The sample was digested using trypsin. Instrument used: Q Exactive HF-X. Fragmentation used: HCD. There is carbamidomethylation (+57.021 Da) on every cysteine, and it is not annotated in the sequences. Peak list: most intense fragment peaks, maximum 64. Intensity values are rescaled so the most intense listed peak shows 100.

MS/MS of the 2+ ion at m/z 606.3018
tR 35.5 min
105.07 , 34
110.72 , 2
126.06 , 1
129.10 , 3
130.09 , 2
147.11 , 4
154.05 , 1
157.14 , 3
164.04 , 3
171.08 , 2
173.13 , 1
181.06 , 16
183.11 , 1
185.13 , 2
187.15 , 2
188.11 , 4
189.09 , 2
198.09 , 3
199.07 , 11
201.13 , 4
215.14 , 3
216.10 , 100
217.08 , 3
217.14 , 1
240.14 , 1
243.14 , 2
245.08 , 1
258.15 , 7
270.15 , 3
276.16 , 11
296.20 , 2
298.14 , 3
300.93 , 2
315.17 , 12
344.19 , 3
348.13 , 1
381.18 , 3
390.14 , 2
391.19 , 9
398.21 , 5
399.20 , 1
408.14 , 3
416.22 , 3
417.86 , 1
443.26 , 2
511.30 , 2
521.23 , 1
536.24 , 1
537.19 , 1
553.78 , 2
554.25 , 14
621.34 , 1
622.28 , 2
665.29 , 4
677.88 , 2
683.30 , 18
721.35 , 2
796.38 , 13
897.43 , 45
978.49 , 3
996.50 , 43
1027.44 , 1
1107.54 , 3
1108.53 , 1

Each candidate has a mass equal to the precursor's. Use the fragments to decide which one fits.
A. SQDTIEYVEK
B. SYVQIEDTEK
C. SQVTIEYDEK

Choice C (SQVTIEYDEK). Ion types: b and y; matched: 4 for A, 2 for B and 11 for C.

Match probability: 99%
Fragment ions: 147.11 y1, 276.16 y2, 391.19 y3, 554.25 y4, 683.30 y5, 796.38 y6, 897.43 y7, 996.50 y8, 216.10 b2, 315.17 b3, 416.22 b4, 129.10 y1-H2O, 130.09 y1-NH3, 258.15 y2-H2O, 536.24 y4-H2O, 665.29 y5-H2O, 978.49 y8-H2O, 1107.54 y9-NH3, 553.78 y9-H2O²⁺, 198.09 b2-H2O, 199.07 b2-NH3, 298.14 b3-NH3, 398.21 b4-H2O, 511.30 b5-H2O, 188.11 a2, 173.13 VT-CO internal, 183.11 VT-H2O internal, 187.15 TI-CO internal, 201.13 VT internal, 215.14 TI internal, 243.14 IE internal, 245.08 DE internal, 344.19 TIE internal, 390.14 EYD-H2O internal, 408.14 EYD internal, 443.26 VTIE internal, 521.23 IEYD internal, 537.19 EYDE internal